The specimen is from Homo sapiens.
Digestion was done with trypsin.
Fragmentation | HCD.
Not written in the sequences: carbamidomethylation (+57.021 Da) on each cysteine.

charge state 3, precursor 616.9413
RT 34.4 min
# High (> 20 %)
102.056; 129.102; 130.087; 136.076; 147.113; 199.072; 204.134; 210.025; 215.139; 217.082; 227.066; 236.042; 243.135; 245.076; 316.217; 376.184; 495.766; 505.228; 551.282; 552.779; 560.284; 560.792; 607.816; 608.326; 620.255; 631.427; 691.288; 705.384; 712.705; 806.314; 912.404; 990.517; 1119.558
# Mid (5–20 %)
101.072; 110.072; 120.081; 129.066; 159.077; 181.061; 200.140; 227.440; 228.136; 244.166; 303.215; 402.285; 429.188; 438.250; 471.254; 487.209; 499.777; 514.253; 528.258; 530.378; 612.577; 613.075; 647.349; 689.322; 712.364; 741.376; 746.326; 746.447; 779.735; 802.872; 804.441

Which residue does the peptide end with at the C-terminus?
The residue is lysine (K).

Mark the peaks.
{"y1": 147.113, "y2": 204.134, "y4": 376.184, "y5": 505.228, "y6": 620.255, "y7": 691.288, "y8": 806.314, "y14^2": 746.326, "y15^2": 802.872, "b2": 245.076, "y1-H2O": 129.102, "y1-NH3": 130.087, "y5-H2O": 487.209, "b2-H2O": 227.066, "b8-H2O": 912.404, "a1": 102.056, "a2": 217.082}

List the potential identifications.
EDLNSKENLDADEGDGK
Confidence in the match: high, 99%
Could also be: nothing close

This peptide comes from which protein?
Signal-induced proliferation-associated 1-like protein 2 (SIPA1L2, Q9P2F8), residues 385 to 401.

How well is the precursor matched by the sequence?
Calculated m/z: 616.9413; error: 0.0 ppm.

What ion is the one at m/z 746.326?
The annotation at m/z 746.326 is y14^2, which stands for the last 14 residues (NSKENLDADEGDGK), charge 2+.

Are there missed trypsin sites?
1 missed: after K6.